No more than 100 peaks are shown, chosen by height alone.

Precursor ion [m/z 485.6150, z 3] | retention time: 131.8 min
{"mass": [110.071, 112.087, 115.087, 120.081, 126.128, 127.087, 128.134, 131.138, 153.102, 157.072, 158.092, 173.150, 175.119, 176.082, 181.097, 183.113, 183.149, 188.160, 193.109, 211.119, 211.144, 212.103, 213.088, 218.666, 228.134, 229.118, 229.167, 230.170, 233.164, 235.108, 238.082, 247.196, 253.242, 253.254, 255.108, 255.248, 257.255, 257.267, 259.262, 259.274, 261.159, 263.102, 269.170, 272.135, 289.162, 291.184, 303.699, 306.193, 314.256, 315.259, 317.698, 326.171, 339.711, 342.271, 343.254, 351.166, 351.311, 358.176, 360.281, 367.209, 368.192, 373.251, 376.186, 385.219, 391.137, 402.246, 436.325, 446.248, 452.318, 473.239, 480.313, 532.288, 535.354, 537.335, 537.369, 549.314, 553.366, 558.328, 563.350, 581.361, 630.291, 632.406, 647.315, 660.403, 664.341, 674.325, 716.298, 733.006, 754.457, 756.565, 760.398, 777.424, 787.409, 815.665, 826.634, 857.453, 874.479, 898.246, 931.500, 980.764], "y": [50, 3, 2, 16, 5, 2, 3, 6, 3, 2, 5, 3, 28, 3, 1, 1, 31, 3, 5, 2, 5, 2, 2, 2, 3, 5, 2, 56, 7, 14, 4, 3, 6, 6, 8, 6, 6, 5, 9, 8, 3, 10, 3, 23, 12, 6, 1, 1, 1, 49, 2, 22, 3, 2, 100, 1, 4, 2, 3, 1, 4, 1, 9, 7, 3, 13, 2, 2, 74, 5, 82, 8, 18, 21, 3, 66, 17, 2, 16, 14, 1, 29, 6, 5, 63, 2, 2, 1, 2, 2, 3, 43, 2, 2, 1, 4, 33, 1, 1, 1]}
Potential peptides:
1. [TMT6plex]-LHTPLDFLNR [0.99]
PTMs: a TMT 6/10/11-plex tag on the N-terminus
Elemental formula: C64[13C]4H108N17[15N]O17
Monoisotopic mass: 1453.8244 Da
Intensity explained: 81%
Bond coverage: 9 of 9
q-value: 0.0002
Protein: Methyltransferase type 11 domain-containing protein (MGAL_10B059621, A0A8B6DTX8)
Taxon: Mytilus galloprovincialis
Precursor neutral mass: 1453.823 Da
Peak assignments: b1 = 343.254; b2 = 480.313; a2 = 452.318; y4 = 549.314; y5 = 664.341; tag ion = 230.170; imm. H = 110.071; a1 = 315.259; y6 = 777.424; y7 = 874.479; internal PL-CO = 183.149; y1 = 175.119; y2-NH3 = 272.135; internal PLD = 326.171; a3 = 553.366; b3-H2O = 563.350; imm. F = 120.081; internal DF-CO = 235.108; b3 = 581.361; y3 = 402.246; y2 = 289.162; internal DF = 263.102; internal LDF = 376.186; y4-NH3 = 532.288; y3-NH3 = 385.219; internal FL-CO = 233.164; reporter ion = 131.138; b3^2 = 291.184; y5-NH3 = 647.315; internal PLDF = 473.239; internal LD = 229.118; y1-NH3 = 158.092; b4-H2O = 660.403; internal PL = 211.144; reporter ion = 126.128; y7-NH3 = 857.453; internal FL = 261.159; imm. R-NH3 = 112.087; internal LN = 228.134; reporter ion = 128.134; y6-NH3 = 760.398; b4^2 = 339.711

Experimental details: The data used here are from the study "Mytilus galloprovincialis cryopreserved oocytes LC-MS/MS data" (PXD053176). The sample under study is from Mytilus galloprovincialis. Recorded for this sample: material: oocytes; multiplexed conditions: seawater control, DMSO 1.5 M, ethylene glycol 1.5 M, each cryoprotectant with flash freezing or monitored slow freezing; fraction: 7. The sample was digested using trypsin. Acquisition was done on LTQ Orbitrap Elite.